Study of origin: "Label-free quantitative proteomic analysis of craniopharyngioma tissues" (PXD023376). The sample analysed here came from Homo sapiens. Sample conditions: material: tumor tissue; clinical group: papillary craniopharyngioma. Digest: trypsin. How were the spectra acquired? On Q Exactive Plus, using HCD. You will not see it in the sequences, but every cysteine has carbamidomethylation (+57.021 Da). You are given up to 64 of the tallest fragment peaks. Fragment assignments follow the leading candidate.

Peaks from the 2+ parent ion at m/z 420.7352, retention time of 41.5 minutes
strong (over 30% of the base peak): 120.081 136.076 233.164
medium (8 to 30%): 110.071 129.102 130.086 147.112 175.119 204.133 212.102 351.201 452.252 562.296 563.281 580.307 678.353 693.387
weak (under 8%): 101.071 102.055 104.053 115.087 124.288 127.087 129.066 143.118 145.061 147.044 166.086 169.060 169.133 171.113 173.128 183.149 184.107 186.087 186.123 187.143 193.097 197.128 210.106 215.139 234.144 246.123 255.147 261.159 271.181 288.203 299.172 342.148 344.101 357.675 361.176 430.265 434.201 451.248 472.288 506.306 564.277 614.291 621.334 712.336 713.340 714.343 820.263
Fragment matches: y1 (147.11), y2 (204.13), y3 (351.20), y4 (452.25), y5 (580.31), y6 (693.39), b2 (261.16), y1-H2O (129.10), y1-NH3 (130.09), y2-H2O (186.12), y5-H2O (562.30), y5-NH3 (563.28), a2 (233.16), int QTFG (434.20), imm. Q (101.07), imm. F (120.08)
Peptide: FIQTFGK
Confidence: high
Modified residues: none
Chemical formula: C41H61N9O10
Backbone bonds with an ion: 6 of 6